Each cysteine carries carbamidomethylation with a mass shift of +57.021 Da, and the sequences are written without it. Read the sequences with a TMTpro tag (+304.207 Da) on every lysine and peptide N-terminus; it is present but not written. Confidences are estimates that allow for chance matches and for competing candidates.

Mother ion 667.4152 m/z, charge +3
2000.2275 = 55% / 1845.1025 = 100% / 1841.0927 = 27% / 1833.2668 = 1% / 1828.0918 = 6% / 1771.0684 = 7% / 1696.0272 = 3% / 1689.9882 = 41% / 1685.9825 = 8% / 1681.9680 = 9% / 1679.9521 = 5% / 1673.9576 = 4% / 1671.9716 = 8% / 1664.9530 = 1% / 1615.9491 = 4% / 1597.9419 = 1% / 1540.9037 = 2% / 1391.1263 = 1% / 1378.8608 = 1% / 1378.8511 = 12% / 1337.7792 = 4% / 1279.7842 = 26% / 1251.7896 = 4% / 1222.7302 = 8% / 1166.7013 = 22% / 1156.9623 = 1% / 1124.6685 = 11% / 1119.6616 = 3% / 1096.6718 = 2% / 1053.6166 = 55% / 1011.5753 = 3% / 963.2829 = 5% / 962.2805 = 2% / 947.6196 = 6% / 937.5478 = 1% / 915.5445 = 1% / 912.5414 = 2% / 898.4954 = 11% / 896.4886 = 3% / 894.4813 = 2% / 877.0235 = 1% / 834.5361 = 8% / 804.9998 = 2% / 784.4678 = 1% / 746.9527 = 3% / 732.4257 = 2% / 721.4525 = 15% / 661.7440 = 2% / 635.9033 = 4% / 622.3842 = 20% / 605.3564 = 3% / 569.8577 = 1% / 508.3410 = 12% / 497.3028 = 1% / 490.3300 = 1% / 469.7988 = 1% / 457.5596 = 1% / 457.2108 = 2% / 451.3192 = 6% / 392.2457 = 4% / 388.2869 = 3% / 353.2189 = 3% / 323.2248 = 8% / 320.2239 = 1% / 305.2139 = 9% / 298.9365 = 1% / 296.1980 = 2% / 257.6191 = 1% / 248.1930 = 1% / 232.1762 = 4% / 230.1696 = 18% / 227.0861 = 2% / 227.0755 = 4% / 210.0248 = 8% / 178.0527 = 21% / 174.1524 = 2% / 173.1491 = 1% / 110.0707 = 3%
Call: SGKGDIIVNGK
Posterior probability: 99%
Mods: only the fixed ones
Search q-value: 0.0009
Assigned peaks:
ion	m/z
y1+	451.3192
y2+	508.3410
y3+	622.3842
y4+	721.4525
y5+	834.5361
y6+	947.6196
y8+	1119.6616
y10++	804.9998
b1+	392.2457
b4++	469.7988
b5+	1053.6166
b6+	1166.7013
b7+	1279.7842
b8+	1378.8511
b9++	746.9527
y2-H2O+	490.3300
y3-NH3+	605.3564
a7+	1251.7896
p-NH3+++	661.7440
p+	2000.2275
whole tag	305.2139

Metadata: The enzyme used for digestion was trypsin. Source instrument: Orbitrap Exploris 480. Charge deconvolution was applied to those fragments whose charge was readable.